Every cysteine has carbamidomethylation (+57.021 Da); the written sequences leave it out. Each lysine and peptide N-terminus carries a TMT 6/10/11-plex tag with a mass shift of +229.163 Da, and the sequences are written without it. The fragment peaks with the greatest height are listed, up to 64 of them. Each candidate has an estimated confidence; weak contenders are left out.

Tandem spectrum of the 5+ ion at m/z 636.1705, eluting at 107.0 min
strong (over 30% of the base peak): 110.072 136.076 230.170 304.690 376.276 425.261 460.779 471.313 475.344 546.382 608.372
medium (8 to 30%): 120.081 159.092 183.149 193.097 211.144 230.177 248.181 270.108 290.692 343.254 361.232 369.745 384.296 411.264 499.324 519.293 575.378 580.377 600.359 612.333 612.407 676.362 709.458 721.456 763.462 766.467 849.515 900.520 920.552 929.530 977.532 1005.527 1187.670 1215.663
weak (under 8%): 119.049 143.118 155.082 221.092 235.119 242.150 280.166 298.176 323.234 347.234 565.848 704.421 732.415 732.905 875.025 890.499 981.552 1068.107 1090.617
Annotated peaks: 376.276 y1; 475.344 y2; 546.382 y3; 766.467 y5; 929.530 y6; 343.254 b1; 471.313 b2; 608.372 b3; 304.690 b3^2; 721.456 b4; 361.232 b4^2; 849.515 b5; 425.261 b5^2; 920.552 b6; 460.779 b6^2; 565.848 b8^2; 1068.107 b16^2; 600.359 b9-H2O^2; 580.377 a3; 183.149 PL-CO internal; 193.097 YG-CO internal; 211.144 PL internal; 221.092 YG internal; 235.119 PH internal; 242.150 IQ internal; 280.166 PLS-H2O internal; 298.176 PLS internal; 110.072 H immonium; 136.076 Y immonium; 159.092 W immonium; 230.170 cleaved tag
Peptide call: LQHIQAPLSWELVRPHIYGYAVK (very high, 99%)
Modified residues: only the fixed ones; Monoisotopic mass: 3175.8064 Da; Bond coverage: 13 of 22; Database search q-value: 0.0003; Protein's organism: Homo sapiens

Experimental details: Taxon: Homo sapiens. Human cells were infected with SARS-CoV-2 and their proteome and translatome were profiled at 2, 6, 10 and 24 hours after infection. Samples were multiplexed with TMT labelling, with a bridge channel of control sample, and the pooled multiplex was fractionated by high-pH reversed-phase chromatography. Sample conditions: run type: fraction series; material: cells; fraction: 8. Protease for the digest: trypsin. Spectra were recorded on Q Exactive HF using HCD fragmentation.